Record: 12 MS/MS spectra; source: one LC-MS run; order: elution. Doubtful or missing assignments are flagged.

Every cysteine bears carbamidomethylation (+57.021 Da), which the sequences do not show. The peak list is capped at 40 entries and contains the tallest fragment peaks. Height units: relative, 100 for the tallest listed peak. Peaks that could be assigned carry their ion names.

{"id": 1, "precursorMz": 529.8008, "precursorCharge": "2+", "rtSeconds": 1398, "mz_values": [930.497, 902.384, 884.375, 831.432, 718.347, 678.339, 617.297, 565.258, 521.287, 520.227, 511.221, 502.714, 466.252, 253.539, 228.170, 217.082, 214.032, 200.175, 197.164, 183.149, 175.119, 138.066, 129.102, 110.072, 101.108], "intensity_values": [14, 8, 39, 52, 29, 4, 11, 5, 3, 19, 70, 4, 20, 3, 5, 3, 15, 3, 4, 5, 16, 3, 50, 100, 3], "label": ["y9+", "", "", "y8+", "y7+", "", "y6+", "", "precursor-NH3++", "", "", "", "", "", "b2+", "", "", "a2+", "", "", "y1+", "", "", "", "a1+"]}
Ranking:
  KVITGQEAGR | near certain
PTMs: none
Chemical formula: C44H79N15O15
Calculated mass: 1057.5880 Da
Intensity explained: 28%
Bond coverage: 5 of 9
Protein match: U6 snRNA (guanine-N(2))-methyltransferase THUMPD2 (Thumpd2, Q9CZB3)

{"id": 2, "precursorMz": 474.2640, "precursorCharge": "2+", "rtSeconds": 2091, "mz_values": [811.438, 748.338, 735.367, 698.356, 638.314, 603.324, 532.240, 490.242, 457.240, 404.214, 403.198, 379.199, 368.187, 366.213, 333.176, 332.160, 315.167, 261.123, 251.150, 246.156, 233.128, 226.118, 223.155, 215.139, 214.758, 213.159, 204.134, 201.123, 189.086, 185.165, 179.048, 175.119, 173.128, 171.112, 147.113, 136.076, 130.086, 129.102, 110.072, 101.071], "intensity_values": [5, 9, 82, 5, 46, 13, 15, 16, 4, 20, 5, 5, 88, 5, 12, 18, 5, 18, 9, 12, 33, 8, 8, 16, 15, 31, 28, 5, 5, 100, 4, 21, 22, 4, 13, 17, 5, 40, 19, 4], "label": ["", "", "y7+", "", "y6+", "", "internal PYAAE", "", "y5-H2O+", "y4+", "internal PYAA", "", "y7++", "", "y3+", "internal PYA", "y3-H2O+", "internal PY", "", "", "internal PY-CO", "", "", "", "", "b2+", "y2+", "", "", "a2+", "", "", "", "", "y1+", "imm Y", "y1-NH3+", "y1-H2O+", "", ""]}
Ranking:
  IVPYAAEGK | near certain
PTMs: none
Chemical formula: C44H70N10O13
Calculated mass: 946.5124 Da
Intensity explained: 74%
Bond coverage: 6 of 8
Protein match: Striated muscle-specific serine/threonine-protein kinase (Speg, Q62407)

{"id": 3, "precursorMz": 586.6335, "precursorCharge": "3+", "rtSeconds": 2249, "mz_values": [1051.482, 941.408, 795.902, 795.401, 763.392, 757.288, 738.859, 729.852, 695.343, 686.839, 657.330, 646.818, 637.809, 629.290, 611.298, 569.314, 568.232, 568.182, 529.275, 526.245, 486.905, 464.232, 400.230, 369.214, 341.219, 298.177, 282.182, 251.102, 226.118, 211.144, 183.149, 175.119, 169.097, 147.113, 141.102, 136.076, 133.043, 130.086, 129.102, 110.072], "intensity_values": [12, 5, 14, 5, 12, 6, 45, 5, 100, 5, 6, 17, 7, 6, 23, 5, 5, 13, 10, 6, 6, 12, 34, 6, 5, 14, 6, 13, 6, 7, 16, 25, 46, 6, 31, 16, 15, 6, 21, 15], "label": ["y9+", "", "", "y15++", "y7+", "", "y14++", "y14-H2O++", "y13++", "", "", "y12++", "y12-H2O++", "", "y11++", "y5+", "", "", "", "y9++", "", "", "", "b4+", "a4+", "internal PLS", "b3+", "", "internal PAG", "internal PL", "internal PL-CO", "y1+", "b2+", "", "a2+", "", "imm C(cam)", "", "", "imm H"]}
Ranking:
  APLSPAGLCQGHTGHVR | near certain
PTMs: only the fixed ones
Chemical formula: C74H120N26O22S
Calculated mass: 1756.8791 Da
Intensity explained: 70%
Bond coverage: 9 of 16
Protein match: Rho guanine nucleotide exchange factor 17 (Arhgef17, Q80U35)

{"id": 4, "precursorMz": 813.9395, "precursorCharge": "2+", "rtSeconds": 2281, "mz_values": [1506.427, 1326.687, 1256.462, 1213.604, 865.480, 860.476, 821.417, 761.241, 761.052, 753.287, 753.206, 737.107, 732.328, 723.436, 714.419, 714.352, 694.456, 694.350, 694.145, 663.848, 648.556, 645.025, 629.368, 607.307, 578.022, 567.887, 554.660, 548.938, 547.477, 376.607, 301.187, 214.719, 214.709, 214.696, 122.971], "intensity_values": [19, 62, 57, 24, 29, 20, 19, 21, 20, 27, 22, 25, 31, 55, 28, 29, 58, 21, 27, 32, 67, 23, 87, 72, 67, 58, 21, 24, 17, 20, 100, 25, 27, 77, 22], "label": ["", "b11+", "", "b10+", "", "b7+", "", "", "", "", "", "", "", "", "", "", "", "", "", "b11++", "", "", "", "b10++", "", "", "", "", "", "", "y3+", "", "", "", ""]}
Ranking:
  RIHNPLEHSELPGK | toss-up

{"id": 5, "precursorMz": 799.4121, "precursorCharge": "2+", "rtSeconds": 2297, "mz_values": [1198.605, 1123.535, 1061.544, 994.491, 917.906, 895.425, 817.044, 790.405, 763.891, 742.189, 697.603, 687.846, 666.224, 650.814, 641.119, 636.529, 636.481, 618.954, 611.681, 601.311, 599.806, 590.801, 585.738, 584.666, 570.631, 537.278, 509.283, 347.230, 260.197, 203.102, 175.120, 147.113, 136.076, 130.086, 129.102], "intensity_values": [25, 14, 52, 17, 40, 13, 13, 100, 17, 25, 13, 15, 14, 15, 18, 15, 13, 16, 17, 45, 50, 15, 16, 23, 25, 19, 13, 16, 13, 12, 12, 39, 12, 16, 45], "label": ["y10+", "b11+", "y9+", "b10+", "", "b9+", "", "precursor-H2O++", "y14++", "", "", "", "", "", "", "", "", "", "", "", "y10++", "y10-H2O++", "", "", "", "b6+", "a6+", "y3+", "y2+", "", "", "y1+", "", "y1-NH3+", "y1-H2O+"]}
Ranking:
  ATGGLHTQEVEQSLK | near certain
PTMs: none
Chemical formula: C67H112N20O25
Calculated mass: 1596.8107 Da
Intensity explained: 56%
Bond coverage: 9 of 14
Protein match: Supervillin (Svil, Q8K4L3)

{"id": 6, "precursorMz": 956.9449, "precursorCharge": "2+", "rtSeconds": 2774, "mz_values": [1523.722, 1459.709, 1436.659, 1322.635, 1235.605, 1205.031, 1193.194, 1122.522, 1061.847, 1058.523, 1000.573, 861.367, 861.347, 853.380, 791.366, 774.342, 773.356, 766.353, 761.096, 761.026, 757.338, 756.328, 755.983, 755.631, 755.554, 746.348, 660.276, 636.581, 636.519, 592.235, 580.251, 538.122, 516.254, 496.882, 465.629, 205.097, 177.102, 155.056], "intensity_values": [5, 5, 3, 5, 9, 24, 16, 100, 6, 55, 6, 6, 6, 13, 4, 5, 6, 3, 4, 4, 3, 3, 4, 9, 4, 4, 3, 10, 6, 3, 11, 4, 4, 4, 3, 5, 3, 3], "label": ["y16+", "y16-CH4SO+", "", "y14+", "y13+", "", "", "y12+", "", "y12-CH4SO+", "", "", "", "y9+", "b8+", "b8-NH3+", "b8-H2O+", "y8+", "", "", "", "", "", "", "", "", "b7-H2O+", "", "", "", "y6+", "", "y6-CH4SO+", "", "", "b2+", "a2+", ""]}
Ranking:
  GFGQSNSLPTASSVGSGM[Oxidation]GR | very likely
PTMs: oxidation on M18
Chemical formula: C77H125N25O30S
Calculated mass: 1911.8745 Da
Intensity explained: 63%
Bond coverage: 8 of 19

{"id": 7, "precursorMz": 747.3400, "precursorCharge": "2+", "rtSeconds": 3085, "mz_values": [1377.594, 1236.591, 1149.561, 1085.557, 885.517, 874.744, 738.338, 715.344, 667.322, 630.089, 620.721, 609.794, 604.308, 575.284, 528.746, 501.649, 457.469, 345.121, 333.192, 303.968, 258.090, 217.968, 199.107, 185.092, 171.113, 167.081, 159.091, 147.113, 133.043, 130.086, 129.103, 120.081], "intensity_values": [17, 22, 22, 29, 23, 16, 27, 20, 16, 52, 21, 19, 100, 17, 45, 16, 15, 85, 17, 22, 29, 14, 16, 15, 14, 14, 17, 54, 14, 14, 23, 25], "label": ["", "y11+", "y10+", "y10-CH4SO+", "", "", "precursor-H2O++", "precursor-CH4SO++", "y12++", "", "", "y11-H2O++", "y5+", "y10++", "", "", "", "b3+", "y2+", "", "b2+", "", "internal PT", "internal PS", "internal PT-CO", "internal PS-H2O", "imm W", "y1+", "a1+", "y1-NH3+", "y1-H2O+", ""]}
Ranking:
  CPSPTM[Oxidation]SLPSSWK | near certain
PTMs: oxidation on M6
Chemical formula: C64H100N16O21S2
Calculated mass: 1492.6690 Da
Intensity explained: 69%
Bond coverage: 6 of 12
Protein match: Synaptopodin (Synpo, Q8CC35)

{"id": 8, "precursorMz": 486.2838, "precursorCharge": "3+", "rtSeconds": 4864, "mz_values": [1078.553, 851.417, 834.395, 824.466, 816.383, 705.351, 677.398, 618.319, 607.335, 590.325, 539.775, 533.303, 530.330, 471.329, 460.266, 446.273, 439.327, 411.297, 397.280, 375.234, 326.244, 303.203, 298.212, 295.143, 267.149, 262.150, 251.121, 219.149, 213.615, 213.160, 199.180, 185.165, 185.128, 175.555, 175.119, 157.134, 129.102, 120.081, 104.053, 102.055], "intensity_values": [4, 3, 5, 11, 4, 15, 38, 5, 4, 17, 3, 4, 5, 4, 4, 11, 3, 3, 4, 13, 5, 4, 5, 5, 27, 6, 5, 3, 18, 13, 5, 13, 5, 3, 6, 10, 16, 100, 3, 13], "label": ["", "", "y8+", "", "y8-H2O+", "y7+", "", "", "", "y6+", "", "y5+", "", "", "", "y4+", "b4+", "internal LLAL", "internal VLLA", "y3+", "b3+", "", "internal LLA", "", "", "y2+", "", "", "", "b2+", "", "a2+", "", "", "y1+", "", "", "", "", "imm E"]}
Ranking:
  LVLLALEDGSALSR | near certain
PTMs: none
Chemical formula: C64H113N17O21
Calculated mass: 1455.8297 Da
Intensity explained: 33%
Bond coverage: 11 of 13
Another precursor seems to contribute: FFFNLGVK, charge 2, m/z 486.27; its peaks: b2+ 295.143, y3+ 303.203, y5+ 530.330, y6+ 677.398, y7+ 824.466

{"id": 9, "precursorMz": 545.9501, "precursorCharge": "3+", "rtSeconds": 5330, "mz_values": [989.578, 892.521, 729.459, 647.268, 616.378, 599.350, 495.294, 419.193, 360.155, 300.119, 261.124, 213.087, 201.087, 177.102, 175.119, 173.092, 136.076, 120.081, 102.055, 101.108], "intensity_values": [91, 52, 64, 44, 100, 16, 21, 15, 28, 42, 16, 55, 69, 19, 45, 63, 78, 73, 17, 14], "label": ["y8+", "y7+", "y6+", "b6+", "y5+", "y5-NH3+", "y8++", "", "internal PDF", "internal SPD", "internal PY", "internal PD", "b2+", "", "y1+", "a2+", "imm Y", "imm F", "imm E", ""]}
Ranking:
  AESPDFPYLNTLLR | very likely
PTMs: none
Chemical formula: C75H114N18O23
Calculated mass: 1634.8304 Da
Intensity explained: 95%
Bond coverage: 6 of 13
Protein match: Exosome complex exonuclease RRP44 (Dis3, Q9CSH3)

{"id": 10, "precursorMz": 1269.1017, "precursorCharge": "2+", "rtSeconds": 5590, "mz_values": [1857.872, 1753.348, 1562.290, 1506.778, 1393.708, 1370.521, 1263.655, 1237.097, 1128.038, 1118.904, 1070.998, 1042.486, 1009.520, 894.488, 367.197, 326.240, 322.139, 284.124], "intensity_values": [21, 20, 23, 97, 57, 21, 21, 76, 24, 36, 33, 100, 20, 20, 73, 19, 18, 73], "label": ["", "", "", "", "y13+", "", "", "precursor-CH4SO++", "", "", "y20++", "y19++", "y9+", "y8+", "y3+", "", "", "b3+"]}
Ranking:
  GPELGPETSM[Oxidation]EGDVLDTLEALGYK | very likely
PTMs: oxidation on M10
Chemical formula: C109H173N25O42S
Calculated mass: 2536.1891 Da
Intensity explained: 60%
Bond coverage: 7 of 23
Protein match: Protein FAM98B (Fam98b, Q80VD1)

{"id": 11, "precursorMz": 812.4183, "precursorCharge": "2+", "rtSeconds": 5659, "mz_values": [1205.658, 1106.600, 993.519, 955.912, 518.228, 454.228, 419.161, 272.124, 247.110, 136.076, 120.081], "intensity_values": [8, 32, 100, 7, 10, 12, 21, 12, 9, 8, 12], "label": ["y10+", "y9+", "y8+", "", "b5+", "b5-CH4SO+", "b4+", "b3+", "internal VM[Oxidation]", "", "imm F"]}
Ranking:
  GDVM[Oxidation]VLPILSCFTR | very likely
PTMs: oxidation on M4
Chemical formula: C71H118N18O21S2
Calculated mass: 1622.8160 Da
Intensity explained: 93%
Bond coverage: 4 of 13
Protein match: Cap-specific mRNA (nucleoside-2'-O-)-methyltransferase 2 (Cmtr2, Q8BWQ4)

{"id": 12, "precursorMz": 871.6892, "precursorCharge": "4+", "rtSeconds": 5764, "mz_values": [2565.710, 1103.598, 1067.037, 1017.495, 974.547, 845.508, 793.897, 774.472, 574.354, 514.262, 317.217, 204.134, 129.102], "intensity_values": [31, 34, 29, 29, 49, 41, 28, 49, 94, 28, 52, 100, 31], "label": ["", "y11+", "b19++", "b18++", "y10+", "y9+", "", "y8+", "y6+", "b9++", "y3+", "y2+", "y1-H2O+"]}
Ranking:
  GKNEDIDRVPFLNSYIDGVTM[Oxidation]EEATVSGILGK | very likely
PTMs: oxidation on M21
Chemical formula: C151H243N39O53S
Calculated mass: 3482.7239 Da
Intensity explained: 90%
Bond coverage: 10 of 31
Protein match: Zinc finger CCCH-type antiviral protein 1 (Zc3hav1, Q3UPF5)

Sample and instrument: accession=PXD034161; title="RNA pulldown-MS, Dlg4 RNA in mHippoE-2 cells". This sample is of Mus musculus origin. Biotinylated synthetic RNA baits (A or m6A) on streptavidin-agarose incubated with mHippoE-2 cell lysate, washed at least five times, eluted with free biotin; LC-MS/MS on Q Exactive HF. Recorded for this sample: strain: mHippoE-2; material: hippocampal cell line lysate; extract: RNA pulldown, streptavidin-agarose, biotin elution. Digestion protease: trypsin. These spectra were measured on Q Exactive HF.